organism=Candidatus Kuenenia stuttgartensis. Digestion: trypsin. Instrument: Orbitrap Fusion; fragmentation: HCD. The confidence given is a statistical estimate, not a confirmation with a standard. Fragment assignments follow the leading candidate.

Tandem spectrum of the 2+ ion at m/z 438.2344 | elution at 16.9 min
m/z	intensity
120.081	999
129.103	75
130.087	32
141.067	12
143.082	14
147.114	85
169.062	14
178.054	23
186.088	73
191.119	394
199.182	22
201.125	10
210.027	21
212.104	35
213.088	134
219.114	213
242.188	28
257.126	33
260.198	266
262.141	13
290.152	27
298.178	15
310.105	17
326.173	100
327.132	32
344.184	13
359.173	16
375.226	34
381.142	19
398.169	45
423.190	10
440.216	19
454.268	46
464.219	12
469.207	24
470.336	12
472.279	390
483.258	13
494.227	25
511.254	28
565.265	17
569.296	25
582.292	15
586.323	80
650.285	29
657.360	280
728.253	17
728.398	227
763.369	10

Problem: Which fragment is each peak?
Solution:
y1 +K	147.114
y2 +L	260.198
y3 +D	375.226
y4 +P	472.279
y5 +N	586.323
y6 +A	657.360
y7 +A	728.398
b2 +FA	219.114
b3 +A	290.152
y1-H2O	129.103
y1-NH3	130.087
y2-H2O	242.188
y4-H2O	454.268
y5-NH3	569.296
a2	191.119
internal-AA	143.082
internal-AN	186.088
internal-NP	212.104
internal-PD	213.088
internal-AAN	257.126
internal-PDL	326.173
internal-NPD	327.132
internal-ANPD	398.169
internal-NPDL	440.216
F immonium	120.081

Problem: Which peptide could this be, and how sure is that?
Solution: FAANPDLK
Match probability: 0.99
Competing matches: -